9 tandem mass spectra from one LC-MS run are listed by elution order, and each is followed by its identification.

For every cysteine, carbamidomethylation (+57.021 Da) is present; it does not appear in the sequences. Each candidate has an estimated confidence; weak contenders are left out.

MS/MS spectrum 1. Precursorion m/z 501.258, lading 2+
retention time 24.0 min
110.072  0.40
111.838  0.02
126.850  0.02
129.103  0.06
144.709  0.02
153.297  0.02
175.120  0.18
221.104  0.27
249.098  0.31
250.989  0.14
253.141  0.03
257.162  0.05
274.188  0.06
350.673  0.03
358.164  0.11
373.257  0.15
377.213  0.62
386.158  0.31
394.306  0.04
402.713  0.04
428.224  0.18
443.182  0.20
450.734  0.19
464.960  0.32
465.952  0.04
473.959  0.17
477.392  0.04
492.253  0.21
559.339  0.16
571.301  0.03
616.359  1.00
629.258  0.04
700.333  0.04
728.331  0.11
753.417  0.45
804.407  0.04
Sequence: (pyro)-QHHGWVVR
Match confidence: almost certain
Assignments: y1 +R at 175.120 | y2 +V at 274.188 | y3 +V at 373.257 | y4 +W at 559.339 | y5 +G at 616.359 | y6 +H at 753.417 | y6^2 at 377.213 | b2 +(pyro)-QH at 249.098 | b3 +H at 386.158 | b4 +G at 443.182 | b5 +W at 629.258 | b6 +V at 728.331 | y2-NH3 at 257.162 | a2 at 221.104 | a3 at 358.164 | a6 at 700.333 | precursor-H2O^2 at 492.253 | H immonium at 110.072

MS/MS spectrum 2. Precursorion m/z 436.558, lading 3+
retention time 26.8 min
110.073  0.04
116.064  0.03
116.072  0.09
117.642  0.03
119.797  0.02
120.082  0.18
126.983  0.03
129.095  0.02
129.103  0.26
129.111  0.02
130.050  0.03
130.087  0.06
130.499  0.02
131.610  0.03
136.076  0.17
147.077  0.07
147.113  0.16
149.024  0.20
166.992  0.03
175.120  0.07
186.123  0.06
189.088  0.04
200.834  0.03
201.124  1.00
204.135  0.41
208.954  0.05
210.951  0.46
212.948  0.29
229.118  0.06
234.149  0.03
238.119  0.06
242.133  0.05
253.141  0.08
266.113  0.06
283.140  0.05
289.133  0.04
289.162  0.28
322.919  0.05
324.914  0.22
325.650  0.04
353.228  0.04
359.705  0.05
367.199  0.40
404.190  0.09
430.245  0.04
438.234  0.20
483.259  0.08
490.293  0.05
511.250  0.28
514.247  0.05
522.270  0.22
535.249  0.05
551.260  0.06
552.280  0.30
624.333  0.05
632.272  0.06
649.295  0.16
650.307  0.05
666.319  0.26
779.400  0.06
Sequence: DIQTALNNAYGK
Match confidence: almost certain
Assignments: y1 +K at 147.113 | y2 +G at 204.135 | y3 +Y at 367.199 | y4 +A at 438.234 | y5 +N at 552.280 | y6 +N at 666.319 | y7 +L at 779.400 | b2 +DI at 229.118 | y1-H2O at 129.103 | y1-NH3 at 130.087 | y2-H2O at 186.123 | y5-NH3 at 535.249 | y6-NH3 at 649.295 | b5-H2O at 511.250 | b6-H2O at 624.333 | a2 at 201.124 | Y immonium at 136.076

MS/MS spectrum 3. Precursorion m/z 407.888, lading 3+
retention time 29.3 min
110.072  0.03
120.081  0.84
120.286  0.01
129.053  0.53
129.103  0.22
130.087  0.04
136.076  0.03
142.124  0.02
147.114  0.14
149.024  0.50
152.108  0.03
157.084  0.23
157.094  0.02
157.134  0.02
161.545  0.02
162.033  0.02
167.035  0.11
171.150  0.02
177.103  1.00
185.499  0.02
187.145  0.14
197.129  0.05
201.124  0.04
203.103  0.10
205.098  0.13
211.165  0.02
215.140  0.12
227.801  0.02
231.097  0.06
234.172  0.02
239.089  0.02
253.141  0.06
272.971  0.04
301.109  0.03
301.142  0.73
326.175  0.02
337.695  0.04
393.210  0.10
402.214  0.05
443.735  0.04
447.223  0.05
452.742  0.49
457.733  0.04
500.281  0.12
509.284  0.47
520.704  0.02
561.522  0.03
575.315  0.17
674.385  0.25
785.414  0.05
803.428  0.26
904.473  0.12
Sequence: GFLTEVKNGEK
Match confidence: almost certain
Assignments: y1 +K at 147.114 | y4 +NGE at 447.223 | y5 +K at 575.315 | y6 +V at 674.385 | y6^2 at 337.695 | y7 +E at 803.428 | y7^2 at 402.214 | y8 +T at 904.473 | y8^2 at 452.742 | y9^2 +L at 509.284 | b2 +GF at 205.098 | y1-H2O at 129.103 | y1-NH3 at 130.087 | y7-H2O at 785.414 | y7-H2O^2 at 393.210 | y8-H2O^2 at 443.735 | y9-H2O^2 at 500.281 | a2 at 177.103 | LT-CO internal at 187.145 | LT-H2O internal at 197.129 | TE-CO internal at 203.103 | LT internal at 215.140 | TE internal at 231.097 | F immonium at 120.081

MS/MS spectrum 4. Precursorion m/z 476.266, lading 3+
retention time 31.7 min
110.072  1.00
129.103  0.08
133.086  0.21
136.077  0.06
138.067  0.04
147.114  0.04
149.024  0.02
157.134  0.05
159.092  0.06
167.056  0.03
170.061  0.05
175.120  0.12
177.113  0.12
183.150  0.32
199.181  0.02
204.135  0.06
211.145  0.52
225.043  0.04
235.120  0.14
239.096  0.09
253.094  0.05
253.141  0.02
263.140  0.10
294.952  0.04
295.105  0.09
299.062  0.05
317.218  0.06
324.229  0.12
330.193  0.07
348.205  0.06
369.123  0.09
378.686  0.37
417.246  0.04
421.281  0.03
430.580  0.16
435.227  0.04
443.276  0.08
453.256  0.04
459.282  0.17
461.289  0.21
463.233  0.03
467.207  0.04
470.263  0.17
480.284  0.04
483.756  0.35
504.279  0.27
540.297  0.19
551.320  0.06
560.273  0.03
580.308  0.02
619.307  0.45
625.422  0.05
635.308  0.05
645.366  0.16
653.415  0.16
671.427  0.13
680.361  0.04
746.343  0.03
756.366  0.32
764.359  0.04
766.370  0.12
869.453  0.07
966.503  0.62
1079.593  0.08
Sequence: HPIIPIHN(deam)SLER
Match confidence: almost certain
Assignments: y1 +R at 175.120 | y3 +LE at 417.246 | y4 +S at 504.279 | y5 +N(deam) at 619.307 | y6 +H at 756.366 | y6^2 at 378.686 | y7 +I at 869.453 | y7^2 at 435.227 | y8 +P at 966.503 | y8^2 at 483.756 | y9 +I at 1079.593 | y9^2 at 540.297 | y11^2 +PI at 645.366 | y11^3 at 430.580 | b2 +HP at 235.120 | b3 +I at 348.205 | b4 +I at 461.289 | b6 +PI at 671.427 | b3-H2O at 330.193 | b4-H2O at 443.276 | b6-H2O at 653.415 | b8-H2O^2 at 453.256 | precursor-H2O^3 at 470.263 | PI-CO internal at 183.150 | PI internal at 211.145 | HN(deam) internal at 253.094 | PII internal at 324.229 | PIIP internal at 421.281 | PIHN(deam) internal at 463.233 | H immonium at 110.072

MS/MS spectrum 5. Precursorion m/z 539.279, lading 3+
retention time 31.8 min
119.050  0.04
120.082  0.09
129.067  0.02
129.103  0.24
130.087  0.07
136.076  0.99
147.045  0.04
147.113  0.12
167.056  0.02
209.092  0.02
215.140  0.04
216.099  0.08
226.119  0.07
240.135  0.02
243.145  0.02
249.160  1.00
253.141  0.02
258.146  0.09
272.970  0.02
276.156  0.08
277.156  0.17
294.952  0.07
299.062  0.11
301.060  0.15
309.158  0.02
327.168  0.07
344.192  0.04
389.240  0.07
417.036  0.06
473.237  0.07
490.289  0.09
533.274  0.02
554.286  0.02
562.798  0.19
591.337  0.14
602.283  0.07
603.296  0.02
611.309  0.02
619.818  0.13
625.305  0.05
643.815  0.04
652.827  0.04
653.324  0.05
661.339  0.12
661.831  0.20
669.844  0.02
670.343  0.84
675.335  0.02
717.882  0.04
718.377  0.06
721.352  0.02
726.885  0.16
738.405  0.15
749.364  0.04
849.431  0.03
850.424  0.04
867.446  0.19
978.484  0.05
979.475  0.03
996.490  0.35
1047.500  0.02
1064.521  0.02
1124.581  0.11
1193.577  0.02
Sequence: YITNKEEFTTLQ(deam)K
Match confidence: almost certain
Assignments: y1 +K at 147.113 | y2 +Q(deam) at 276.156 | y3 +L at 389.240 | y4 +T at 490.289 | y5 +T at 591.337 | y6 +F at 738.405 | y7 +E at 867.446 | y8 +E at 996.490 | y9 +K at 1124.581 | y9^2 at 562.798 | y10^2 +N at 619.818 | y11^2 +T at 670.343 | y12^2 +I at 726.885 | b2 +YI at 277.156 | y1-H2O at 129.103 | y1-NH3 at 130.087 | y2-H2O at 258.146 | y7-H2O at 849.431 | y7-NH3 at 850.424 | y8-H2O at 978.484 | y9-NH3^2 at 554.286 | y10-NH3^2 at 611.309 | y11-H2O^2 at 661.339 | y12-H2O^2 at 717.882 | y12-NH3^2 at 718.377 | b11-H2O^2 at 661.831 | a2 at 249.160 | precursor-H2O^3 at 533.274 | IT internal at 215.140 | TN internal at 216.099 | NK internal at 243.145 | TNK internal at 344.192 | TNKE internal at 473.237 | F immonium at 120.082 | Y immonium at 136.076

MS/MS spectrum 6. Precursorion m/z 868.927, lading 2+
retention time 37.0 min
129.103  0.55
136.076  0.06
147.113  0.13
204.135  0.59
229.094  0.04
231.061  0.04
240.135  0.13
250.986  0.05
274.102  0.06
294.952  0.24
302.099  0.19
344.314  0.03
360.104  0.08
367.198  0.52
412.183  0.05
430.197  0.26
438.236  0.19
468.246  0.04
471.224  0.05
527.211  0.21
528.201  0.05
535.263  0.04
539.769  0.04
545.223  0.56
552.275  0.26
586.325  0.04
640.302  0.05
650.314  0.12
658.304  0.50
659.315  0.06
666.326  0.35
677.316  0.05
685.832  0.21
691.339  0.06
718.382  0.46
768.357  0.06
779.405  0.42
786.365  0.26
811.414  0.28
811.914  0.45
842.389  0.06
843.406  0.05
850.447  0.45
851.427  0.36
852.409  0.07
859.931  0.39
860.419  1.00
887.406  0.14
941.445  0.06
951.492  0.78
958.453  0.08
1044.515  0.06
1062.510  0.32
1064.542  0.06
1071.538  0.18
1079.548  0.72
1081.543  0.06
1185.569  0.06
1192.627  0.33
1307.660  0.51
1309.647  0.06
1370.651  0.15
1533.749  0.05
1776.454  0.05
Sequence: N(deam)GEKDIQTALNNAYGK
Match confidence: almost certain
Assignments: y1 +K at 147.113 | y2 +G at 204.135 | y3 +Y at 367.198 | y4 +A at 438.236 | y5 +N at 552.275 | y6 +N at 666.326 | y7 +L at 779.405 | y8 +A at 850.447 | y9 +T at 951.492 | y10 +Q at 1079.548 | y11 +I at 1192.627 | y12 +D at 1307.660 | y13^2 +K at 718.382 | y15^2 +GE at 811.414 | b3 +N(deam)GE at 302.099 | b4 +K at 430.197 | b5 +D at 545.223 | b6 +I at 658.304 | b7 +Q at 786.365 | b8 +T at 887.406 | b9 +A at 958.453 | b10 +L at 1071.538 | b11 +N at 1185.569 | b12^2 +N at 650.314 | b13 +A at 1370.651 | b13^2 at 685.832 | y1-H2O at 129.103 | y10-NH3 at 1062.510 | b4-H2O at 412.183 | b5-H2O at 527.211 | b5-NH3 at 528.201 | b6-H2O at 640.302 | b7-H2O at 768.357 | b13-NH3^2 at 677.316 | a3 at 274.102 | precursor-H2O^2 at 859.931 | precursor-NH3^2 at 860.419 | NN internal at 229.094 | Y immonium at 136.076 | y15^2 13C at 811.914

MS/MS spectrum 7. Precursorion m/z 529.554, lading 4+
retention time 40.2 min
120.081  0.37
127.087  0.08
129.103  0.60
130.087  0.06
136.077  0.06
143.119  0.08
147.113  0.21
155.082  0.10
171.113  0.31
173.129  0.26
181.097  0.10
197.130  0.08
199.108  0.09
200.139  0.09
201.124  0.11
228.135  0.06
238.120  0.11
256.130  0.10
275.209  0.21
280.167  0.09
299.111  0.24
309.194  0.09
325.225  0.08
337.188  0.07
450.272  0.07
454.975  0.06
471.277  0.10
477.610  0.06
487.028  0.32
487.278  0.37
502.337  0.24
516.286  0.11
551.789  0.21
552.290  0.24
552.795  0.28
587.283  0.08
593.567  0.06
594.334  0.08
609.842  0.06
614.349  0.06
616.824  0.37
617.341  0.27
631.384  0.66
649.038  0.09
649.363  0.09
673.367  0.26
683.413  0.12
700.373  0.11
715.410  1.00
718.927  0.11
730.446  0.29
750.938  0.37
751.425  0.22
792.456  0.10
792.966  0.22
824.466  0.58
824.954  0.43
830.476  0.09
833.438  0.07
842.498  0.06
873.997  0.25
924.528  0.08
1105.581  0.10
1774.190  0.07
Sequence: LGPTVFAPVKM(ox)DLVENIKK
Match confidence: almost certain
Assignments: y1 +K at 147.113 | y2 +K at 275.209 | y4 +NI at 502.337 | y5 +E at 631.384 | y6 +V at 730.446 | y9 +M(ox)DL at 1105.581 | y10^2 +K at 617.341 | y12^2 +PV at 715.410 | y13^2 +A at 750.938 | y14^2 +F at 824.466 | y15^2 +V at 873.997 | y16^2 +T at 924.528 | y17^3 +P at 649.038 | y17^4 at 487.028 | b2 +LG at 171.113 | y1-H2O at 129.103 | y1-NH3 at 130.087 | y5-NH3 at 614.349 | y8-NH3^2 at 471.277 | y12-CH4SO^2 at 683.413 | y13-CH4SO^2 at 718.927 | b5-H2O at 450.272 | a2 at 143.119 | GP-CO internal at 127.087 | GP internal at 155.082 | TV-CO internal at 173.129 | PT-H2O internal at 181.097 | PV internal at 197.130 | PT internal at 199.108 | NI-CO internal at 200.139 | TV internal at 201.124 | NI internal at 228.135 | GPT-H2O internal at 238.120 | GPT internal at 256.130 | PVK internal at 325.225 | PTVFA internal at 516.286 | PVKM(ox)D internal at 587.283 | PVKM(ox)DL internal at 700.373 | F immonium at 120.081 | y17^4 13C at 487.278

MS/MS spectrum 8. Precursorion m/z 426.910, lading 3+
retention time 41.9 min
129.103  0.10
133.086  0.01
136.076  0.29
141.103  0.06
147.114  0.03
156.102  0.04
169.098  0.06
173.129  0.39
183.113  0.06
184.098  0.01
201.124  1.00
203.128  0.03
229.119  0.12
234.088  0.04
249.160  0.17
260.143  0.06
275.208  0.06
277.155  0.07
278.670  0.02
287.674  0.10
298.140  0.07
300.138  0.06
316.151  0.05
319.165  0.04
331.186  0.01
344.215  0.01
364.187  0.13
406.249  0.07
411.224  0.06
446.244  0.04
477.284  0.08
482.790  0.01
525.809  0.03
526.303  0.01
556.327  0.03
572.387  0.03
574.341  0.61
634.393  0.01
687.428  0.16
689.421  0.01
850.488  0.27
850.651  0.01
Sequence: DLSLYLPAMKK
Match confidence: almost certain
Assignments: y1 +K at 147.114 | y2 +K at 275.208 | y3 +M at 406.249 | y4 +A at 477.284 | y5 +P at 574.341 | y5^2 at 287.674 | y6 +L at 687.428 | y6^2 at 344.215 | y7 +Y at 850.488 | y9^2 +SL at 525.809 | b2 +DL at 229.119 | b3 +S at 316.151 | y1-H2O at 129.103 | b3-H2O at 298.140 | b4-H2O at 411.224 | a2 at 201.124 | PA-CO internal at 141.103 | PA internal at 169.098 | LY-CO internal at 249.160 | MK internal at 260.143 | LY internal at 277.155 | PAM internal at 300.138 | SLY internal at 364.187 | Y immonium at 136.076

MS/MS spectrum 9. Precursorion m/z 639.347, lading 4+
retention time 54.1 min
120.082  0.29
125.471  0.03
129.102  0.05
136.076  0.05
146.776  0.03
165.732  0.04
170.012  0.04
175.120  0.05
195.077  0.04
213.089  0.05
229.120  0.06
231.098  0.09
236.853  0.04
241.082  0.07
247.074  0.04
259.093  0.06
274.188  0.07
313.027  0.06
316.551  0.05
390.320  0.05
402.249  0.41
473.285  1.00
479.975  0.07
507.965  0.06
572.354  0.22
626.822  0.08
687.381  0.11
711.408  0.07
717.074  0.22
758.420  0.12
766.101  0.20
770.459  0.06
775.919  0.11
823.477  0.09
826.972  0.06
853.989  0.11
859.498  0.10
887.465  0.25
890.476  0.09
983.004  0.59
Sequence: EEFTTLQKIVLHEVEADVAQVR
Match confidence: almost certain
Assignments: y1 +R at 175.120 | y2 +V at 274.188 | y3 +Q at 402.249 | y4 +A at 473.285 | y5 +V at 572.354 | y6 +D at 687.381 | y7 +A at 758.420 | y8 +E at 887.465 | y11^2 +HEV at 626.822 | y19^3 at 717.074 | y20^3 +F at 766.101 | b2 +EE at 259.093 | b2-H2O at 241.082 | b13-H2O^2 at 775.919 | b15-NH3^2 at 890.476 | b17-H2O^2 at 983.004 | a2 at 231.098 | EV internal at 229.120 | F immonium at 120.082

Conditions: The sample derives from Homo sapiens. The peptides result from digestion with trypsin. Fragmentation method: HCD.